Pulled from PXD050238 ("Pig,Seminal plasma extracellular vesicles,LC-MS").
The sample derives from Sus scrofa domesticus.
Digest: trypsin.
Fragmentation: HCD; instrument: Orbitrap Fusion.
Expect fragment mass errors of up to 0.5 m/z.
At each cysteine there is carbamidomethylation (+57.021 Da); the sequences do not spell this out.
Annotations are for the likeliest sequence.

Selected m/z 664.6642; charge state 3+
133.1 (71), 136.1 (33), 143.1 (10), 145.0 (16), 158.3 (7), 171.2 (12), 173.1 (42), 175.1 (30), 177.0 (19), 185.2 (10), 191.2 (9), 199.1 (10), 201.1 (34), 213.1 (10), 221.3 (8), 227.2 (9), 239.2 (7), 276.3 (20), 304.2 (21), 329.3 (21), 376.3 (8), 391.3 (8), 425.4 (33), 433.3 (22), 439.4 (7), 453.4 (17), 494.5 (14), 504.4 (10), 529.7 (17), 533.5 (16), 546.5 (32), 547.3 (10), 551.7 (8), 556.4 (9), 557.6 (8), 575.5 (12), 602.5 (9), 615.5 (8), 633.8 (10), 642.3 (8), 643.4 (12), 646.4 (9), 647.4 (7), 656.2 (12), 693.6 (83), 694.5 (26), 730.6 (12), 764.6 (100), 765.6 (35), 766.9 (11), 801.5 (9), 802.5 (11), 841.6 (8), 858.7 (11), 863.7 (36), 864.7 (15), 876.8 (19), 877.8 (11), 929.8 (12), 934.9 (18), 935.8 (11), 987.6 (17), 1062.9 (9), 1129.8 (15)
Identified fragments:
ion	m/z
y1	175.1
y2	304.2
y3	433.3
y4	546.5
y5	693.6
y6	764.6
y7	863.7
y8	934.9
y10	1062.9
b2	201.1
b3	329.3
b9	987.6
b11	1129.8
y1-NH3	158.3
a2	173.1
b9²⁺ or y9-H2O²⁺	494.5
imm Y	136.1
y4+i	547.3
y5+i	694.5
y6+i	765.6
y7+i	864.7
y8+i	935.8
Assignment: TVQPEPDYGAAVAFLEER 99%
Modified residues: none
Calculated mass: 1990.9636 Da
Mass error: +3.6 ppm
Explained intensity: 54%
Bonds covered: 12 of 17
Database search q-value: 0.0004
Observed mass: 1990.971 Da
Order not shown by the fragments: T1-V2, P4-Y8